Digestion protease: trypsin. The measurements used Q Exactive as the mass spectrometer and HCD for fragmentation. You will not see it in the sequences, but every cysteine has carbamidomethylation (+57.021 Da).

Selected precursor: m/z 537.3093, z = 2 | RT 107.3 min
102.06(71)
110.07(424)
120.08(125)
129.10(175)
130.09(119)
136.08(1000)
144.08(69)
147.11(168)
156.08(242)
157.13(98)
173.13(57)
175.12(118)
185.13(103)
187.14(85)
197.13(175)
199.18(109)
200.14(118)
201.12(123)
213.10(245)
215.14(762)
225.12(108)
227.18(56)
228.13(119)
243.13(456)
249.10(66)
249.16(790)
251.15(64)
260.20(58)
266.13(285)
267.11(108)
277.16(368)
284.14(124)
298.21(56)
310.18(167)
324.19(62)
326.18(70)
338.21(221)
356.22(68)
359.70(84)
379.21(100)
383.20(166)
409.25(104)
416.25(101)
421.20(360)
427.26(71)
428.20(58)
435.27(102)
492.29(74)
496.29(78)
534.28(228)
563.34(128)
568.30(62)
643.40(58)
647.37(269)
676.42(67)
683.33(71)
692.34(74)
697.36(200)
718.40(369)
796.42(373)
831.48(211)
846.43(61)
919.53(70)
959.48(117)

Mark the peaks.
102.06 a1
110.07 imm. H
156.08 y1
215.14 a2
225.12 b2-18
243.13 b2
266.13 y2-18
267.11 y2-17
284.14 y2
298.21 int. LLA
324.19 y5^2+
338.21 b3-18
359.70 y6^2+
379.21 int. IHQ
409.25 b4-18
416.25 y7^2+
421.20 y3
427.26 b4
435.27 int. ALIH
492.29 int. LIHQ
534.28 y4
647.37 y5
718.40 y6
831.48 y7

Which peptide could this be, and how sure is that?
ELLALIHQH
Certainty: near certain
Not ruled out: none found

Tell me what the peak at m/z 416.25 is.
It is y7^2+ at m/z 416.25: the last 7 residues (LALIHQH), charge 2+.